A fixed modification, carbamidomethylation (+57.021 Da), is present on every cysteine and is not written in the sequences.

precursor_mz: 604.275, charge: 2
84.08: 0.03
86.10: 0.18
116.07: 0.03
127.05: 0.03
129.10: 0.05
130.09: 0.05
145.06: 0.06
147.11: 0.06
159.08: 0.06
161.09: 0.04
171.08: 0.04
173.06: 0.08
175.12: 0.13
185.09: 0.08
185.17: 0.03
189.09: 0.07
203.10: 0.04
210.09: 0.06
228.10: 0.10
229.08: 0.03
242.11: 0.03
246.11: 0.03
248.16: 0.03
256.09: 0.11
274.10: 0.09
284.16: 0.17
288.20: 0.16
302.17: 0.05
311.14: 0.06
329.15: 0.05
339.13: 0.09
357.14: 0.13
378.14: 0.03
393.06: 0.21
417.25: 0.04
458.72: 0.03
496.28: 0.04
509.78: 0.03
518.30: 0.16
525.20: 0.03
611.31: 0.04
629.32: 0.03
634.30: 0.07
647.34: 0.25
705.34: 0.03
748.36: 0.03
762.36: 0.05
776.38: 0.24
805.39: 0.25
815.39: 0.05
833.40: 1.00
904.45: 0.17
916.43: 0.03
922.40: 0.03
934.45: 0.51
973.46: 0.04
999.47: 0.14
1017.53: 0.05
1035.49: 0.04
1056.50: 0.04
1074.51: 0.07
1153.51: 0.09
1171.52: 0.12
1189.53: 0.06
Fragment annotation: {"y7": 833.40, "y8": 934.45, "y5": 647.34, "y6": 776.38, "imm L/I": 86.10, "y4": 518.30, "y2": 288.20, "b4-18": 357.14, "y1": 175.12, "b3-18": 256.09, "b3": 274.10, "internal TT-18": 185.09, "b2": 173.06, "y10-18": 1074.51, "a2": 145.06, "internal GT": 159.08, "y7-18": 815.39, "internal TT": 203.10, "y3": 417.25, "y9": 1035.49, "a3": 246.11, "y8-18^2": 458.72, "y5-18": 629.32}
Leading candidate: N(+0.98)GTTGEETELR
Estimated confidence: 0.99
Chemical formula: C47H78N14O23
Backbone bonds with an ion: 9 of 10
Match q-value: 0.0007
Measured neutral mass: 1206.535 Da
Stretches of unproven order: N1-G2

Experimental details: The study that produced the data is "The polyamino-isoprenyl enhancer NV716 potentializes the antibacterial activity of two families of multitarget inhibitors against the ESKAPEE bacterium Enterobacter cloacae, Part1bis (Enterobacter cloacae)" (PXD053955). Organism: Enterobacter cloacae. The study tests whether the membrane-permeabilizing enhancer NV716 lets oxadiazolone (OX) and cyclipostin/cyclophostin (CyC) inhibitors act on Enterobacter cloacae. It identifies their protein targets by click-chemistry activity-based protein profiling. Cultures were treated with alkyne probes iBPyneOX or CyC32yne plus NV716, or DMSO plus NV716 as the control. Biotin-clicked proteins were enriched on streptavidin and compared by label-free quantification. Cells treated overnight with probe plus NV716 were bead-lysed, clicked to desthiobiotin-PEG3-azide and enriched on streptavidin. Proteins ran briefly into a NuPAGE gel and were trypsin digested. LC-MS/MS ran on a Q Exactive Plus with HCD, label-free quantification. The peptides result from digestion with trypsin. Instrument | Q Exactive Plus. Multiply charged fragments may be listed at their singly charged m/z, since the data were charge-deconvoluted.